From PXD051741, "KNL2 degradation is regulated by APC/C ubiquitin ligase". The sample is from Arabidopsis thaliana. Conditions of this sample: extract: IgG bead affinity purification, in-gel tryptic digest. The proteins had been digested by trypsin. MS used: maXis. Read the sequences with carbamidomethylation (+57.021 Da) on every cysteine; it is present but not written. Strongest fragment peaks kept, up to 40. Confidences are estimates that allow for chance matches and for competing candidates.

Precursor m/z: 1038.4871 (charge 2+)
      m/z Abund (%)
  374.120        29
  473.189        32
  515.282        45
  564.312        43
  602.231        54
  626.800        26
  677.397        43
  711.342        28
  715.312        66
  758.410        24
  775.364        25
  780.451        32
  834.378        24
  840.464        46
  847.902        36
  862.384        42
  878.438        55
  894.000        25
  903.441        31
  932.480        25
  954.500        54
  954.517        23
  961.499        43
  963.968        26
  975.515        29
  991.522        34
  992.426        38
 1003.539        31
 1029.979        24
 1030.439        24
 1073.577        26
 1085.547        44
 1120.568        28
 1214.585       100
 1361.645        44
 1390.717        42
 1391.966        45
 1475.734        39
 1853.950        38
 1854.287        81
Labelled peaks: y_4 564.312, y_5 677.397, y_6 840.464, y_7 954.500, y_8 1085.547, y_9 1214.585, y_10 1361.645, b_4 473.189, b_5 602.231, b_6 715.312, b_7 862.384, prec-NH3 2+ 1029.979, internal EDE 374.120
Potential peptides:
#1 VEDEEIFEMNYIEFIR [99%]
Modified residues: none
Theoretical neutral mass: 2074.9558 Da
Error: +1.9 ppm
Intensity explained: 40%
Bonds covered: 9 of 15
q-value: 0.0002